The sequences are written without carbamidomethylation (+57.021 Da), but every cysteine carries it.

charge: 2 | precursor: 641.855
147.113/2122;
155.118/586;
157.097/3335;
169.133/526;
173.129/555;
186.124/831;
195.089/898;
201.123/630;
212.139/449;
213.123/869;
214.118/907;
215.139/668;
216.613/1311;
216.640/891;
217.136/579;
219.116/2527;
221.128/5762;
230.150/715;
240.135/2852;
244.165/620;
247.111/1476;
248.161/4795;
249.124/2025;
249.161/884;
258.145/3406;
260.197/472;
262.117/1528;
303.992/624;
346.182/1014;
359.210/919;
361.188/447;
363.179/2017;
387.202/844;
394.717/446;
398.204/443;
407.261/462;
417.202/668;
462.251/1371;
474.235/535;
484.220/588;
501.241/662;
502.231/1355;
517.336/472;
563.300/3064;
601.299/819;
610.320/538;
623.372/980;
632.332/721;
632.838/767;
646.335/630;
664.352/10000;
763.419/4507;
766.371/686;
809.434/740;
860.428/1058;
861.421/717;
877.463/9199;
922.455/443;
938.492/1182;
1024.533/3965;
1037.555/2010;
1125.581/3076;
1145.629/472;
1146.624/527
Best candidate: HGLTELDVGITK
Confidence: good
PTMs: none; Elemental formula: C56H95N15O19; Theoretical neutral mass: 1281.6929 Da; Cleavages seen: 6 of 11; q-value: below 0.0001; Protein: Pseudouridylate synthase 7 homolog (PUS7, Q08DI8); Protein's organism: Bos taurus; Stretches of unproven order: L3-D7, V8-G9
Peak annotations: y1+ at 147.113, b2+ at 195.089, y2-H2O+ at 230.150, y2+ at 248.161, y5+ at 517.336, parent-H2O++ at 632.838, b7+ at 766.371, b9+ at 922.455, y11+ at 1145.629, y11+ M+1 at 1146.624

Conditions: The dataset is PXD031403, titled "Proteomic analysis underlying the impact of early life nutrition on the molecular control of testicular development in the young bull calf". Origin (species): Bos taurus. The sample: material: testes parenchyma. Enzyme used for proteolysis: trypsin. The peptide ions were fragmented by HCD; the mass spectrometer was Q Exactive.